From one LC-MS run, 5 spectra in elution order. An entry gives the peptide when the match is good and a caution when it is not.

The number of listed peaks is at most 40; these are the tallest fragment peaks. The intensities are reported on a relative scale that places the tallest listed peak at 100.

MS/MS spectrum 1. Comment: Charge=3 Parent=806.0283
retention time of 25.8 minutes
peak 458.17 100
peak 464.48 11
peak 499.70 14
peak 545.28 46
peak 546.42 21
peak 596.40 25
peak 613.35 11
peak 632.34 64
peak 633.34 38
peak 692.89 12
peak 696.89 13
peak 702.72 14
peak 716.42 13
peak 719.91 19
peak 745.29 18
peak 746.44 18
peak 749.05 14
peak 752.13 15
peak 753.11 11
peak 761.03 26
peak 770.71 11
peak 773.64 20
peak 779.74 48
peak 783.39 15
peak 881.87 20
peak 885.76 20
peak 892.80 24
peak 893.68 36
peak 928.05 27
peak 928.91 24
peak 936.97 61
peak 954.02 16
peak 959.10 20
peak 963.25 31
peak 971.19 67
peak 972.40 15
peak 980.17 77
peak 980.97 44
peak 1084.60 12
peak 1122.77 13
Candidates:
1) HAETSSGGQAASSQEQAR(cit)SSPGER	very low
2) HAETSSGGQ(deam)AASSQEQARSSPGER	very low
Positional isomers that this scan does not fully resolve.
Labelled peaks for the leading candidate: y4 = 458.17 | y5 = 545.28 | y6 = 632.34 | b6 = 613.35 | b12 = 1084.60 | b18²⁺ = 892.80 | b20²⁺ = 980.17 | y5+i = 546.42

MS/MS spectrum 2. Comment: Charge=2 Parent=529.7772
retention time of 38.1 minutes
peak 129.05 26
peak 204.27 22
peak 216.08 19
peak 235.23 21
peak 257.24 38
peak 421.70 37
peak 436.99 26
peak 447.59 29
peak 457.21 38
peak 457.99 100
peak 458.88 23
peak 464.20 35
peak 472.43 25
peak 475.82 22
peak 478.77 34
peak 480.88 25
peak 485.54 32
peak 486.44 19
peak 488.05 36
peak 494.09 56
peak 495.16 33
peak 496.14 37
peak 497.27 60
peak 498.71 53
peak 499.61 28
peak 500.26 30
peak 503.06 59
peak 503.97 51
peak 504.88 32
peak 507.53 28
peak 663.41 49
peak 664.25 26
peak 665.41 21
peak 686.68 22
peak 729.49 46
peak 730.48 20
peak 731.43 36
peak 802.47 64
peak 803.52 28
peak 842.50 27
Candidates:
1) (cam)-AQAEVEGLGK	medium
Labelled peaks: y2 = 204.27 | y7 = 731.43 | y8 = 802.47 | b1 = 129.05 | b2 = 257.24 | b4 = 457.21 | y8+i = 803.52

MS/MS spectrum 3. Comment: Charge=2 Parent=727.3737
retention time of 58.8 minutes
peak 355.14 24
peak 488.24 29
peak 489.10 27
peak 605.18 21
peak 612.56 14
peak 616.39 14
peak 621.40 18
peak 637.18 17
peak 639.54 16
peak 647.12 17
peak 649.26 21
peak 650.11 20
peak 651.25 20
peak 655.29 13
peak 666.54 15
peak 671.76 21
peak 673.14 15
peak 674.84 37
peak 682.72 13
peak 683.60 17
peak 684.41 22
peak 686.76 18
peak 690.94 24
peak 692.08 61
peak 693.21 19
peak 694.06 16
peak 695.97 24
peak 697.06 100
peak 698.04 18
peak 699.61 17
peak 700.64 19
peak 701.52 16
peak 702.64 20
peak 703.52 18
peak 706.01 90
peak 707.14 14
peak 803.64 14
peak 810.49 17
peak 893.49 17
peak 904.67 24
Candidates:
1) (carb)-LAQGHTTVDELAR	low
Labelled peaks: y4 = 488.24 | y7 = 803.64 | y8 = 904.67 | b6 = 651.25 | y6-H2O = 684.41

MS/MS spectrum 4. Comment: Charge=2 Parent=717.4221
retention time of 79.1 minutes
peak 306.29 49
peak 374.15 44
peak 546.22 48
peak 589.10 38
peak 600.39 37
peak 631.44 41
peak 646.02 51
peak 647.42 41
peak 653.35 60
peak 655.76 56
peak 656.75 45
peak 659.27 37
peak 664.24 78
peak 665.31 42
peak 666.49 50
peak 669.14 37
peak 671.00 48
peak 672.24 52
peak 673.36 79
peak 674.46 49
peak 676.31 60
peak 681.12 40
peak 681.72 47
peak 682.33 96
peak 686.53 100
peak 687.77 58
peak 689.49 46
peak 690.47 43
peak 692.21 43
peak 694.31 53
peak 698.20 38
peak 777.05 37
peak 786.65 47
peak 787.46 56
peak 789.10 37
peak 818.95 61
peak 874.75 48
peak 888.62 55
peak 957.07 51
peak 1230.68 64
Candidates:
1) (cam)-YILVTGGVISGIGK	very low
Labelled peaks: y4 = 374.15 | y7 = 673.36 | y9 = 787.46 | y10 = 888.62 | b4 = 546.22 | b5 = 647.42 | b12 = 1230.68 | a2 = 306.29

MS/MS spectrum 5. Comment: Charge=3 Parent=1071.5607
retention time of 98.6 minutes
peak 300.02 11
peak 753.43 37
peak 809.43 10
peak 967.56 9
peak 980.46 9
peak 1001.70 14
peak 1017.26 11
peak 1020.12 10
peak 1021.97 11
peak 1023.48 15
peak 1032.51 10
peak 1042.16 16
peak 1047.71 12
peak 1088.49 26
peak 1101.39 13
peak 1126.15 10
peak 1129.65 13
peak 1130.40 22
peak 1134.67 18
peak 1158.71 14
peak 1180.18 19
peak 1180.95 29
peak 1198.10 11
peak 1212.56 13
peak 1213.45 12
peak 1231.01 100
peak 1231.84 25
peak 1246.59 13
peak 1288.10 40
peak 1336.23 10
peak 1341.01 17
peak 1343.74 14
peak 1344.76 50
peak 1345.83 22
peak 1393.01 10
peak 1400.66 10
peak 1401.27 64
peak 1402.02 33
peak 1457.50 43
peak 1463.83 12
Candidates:
1) (cam)-NQILNLTTDNANILLQIDNARLAADDFR	very low
Labelled peaks: y14²⁺ = 809.43 | y20²⁺ = 1129.65 | y21²⁺ = 1180.18 | y22²⁺ = 1231.01 | y25²⁺ = 1400.66 | y26²⁺ = 1457.50 | b2 = 300.02 | b6 = 753.43 | y11-NH3 = 1246.59

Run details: Taxonomy: Homo sapiens. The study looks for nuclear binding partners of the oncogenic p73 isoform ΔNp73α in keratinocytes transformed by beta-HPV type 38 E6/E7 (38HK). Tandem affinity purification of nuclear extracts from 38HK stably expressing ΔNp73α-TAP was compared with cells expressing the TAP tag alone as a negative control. Sample conditions: strain: 38HK (HPV38 E6/E7-transformed keratinocytes); material: nuclear protein extract; extract: tandem affinity purification (IgG then calmodulin). The proteins had been digested by trypsin. Precursors were fragmented using CID; instrument: LTQ Orbitrap Elite. The fragment scans are low resolution (about ±0.5 m/z).